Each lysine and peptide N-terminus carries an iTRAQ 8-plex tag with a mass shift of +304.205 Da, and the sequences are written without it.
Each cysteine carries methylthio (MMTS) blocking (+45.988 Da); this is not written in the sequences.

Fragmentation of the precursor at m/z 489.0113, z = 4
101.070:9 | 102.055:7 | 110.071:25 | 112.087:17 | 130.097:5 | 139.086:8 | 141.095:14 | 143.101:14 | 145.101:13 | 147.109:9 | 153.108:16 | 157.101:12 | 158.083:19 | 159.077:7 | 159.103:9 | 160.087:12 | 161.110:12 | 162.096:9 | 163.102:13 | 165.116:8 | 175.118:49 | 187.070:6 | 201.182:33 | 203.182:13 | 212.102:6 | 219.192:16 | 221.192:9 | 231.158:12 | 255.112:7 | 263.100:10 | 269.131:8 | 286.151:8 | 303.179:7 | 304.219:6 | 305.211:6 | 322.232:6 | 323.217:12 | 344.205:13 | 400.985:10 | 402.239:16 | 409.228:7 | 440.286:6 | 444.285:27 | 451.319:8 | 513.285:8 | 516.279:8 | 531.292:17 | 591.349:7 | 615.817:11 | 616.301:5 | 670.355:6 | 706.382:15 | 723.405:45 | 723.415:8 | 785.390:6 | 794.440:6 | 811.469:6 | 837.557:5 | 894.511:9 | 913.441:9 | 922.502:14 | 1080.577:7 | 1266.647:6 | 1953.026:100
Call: RFDAQTGADREVQR
Confidence in the match: 0.99
PTMs: only the fixed ones | Mass error: +1.5 ppm | Share of listed intensity explained: 49% | Backbone bonds with an ion: 10 of 13 | Protein match: 26S proteasome regulatory subunit 6B (PSMC4, P43686) | Protein positions: 274-287
Peaks accounted for:
imm(Q) 101.070
imm(E) 102.055
imm(R-17) 112.087
y(1) 175.118
b(1)^2 231.158
y(2)-17 286.151
y(2) 303.179
tag ion 305.211
y(5)^2 344.205
y(3) 402.239
y(4)-18 513.285
y(4) 531.292
b(2)-17 591.349
y(11)^2 615.817
y(5)-17 670.355
b(3)-17 706.382
b(3) 723.405
y(6)-17 785.390
b(4) 794.440
a(5) 894.511
y(8)-17 913.441
b(5) 922.502
b(7) 1080.577
b(9) 1266.647
prec 1953.026

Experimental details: The sample was prepared from Homo sapiens. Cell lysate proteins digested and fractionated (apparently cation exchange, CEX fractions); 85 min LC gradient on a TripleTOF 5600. The sample: strain: Calu-3; material: cells. For digestion, trypsin was used. Instrument for these spectra: TripleTOF 5600.